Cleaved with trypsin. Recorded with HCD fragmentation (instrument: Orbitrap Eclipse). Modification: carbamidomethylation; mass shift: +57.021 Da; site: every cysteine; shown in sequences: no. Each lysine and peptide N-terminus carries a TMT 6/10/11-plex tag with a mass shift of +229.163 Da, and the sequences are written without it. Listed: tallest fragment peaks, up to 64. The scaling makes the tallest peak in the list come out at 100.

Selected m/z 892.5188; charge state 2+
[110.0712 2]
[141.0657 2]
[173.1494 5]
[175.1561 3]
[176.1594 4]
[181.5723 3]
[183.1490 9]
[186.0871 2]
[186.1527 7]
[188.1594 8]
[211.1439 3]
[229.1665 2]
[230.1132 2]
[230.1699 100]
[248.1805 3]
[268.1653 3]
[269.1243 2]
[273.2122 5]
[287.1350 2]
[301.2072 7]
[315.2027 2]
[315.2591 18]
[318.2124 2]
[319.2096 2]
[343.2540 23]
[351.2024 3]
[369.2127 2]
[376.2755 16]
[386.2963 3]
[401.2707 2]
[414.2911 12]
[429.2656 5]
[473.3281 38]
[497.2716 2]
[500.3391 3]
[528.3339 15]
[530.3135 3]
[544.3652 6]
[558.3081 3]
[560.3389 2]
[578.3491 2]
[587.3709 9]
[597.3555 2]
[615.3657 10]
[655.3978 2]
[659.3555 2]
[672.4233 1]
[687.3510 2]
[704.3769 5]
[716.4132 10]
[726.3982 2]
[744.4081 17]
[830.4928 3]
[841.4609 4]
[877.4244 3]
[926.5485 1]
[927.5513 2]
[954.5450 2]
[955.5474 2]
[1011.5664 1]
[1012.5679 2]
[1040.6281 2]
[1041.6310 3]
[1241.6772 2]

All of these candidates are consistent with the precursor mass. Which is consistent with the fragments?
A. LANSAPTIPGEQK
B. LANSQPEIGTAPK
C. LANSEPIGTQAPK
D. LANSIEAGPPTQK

Chosen: C (LANSEPIGTQAPK). Matched b and y ions per candidate: 5 for A, 8 for B, 14 for C and 6 for D.

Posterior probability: 99%
Assignments: y_1 376.2755, y_2 473.3281, y_3 544.3652, y_4 672.4233, y_6 830.4928, y_8 1040.6281, b_1 343.2540, b_2 414.2911, b_3 528.3339, b_4 615.3657, b_5 744.4081, b_6 841.4609, b_7 954.5450, b_8 1011.5664, y_4-NH3 655.3978, y_7-NH3 926.5485, b_4-H2O 597.3555, b_5-H2O 726.3982, a_1 315.2591, a_2 386.2963, a_3 500.3391, a_4 587.3709, a_5 716.4132, internal PI-CO 183.1490, internal AN 186.0871, internal PI 211.1439, internal TQ 230.1132, internal PIG 268.1653, internal GTQ-H2O 269.1243, internal GTQ 287.1350, internal PIGT 369.2127, internal PIGTQ 497.2716, cleaved tag 230.1699, b_7 M+1 955.5474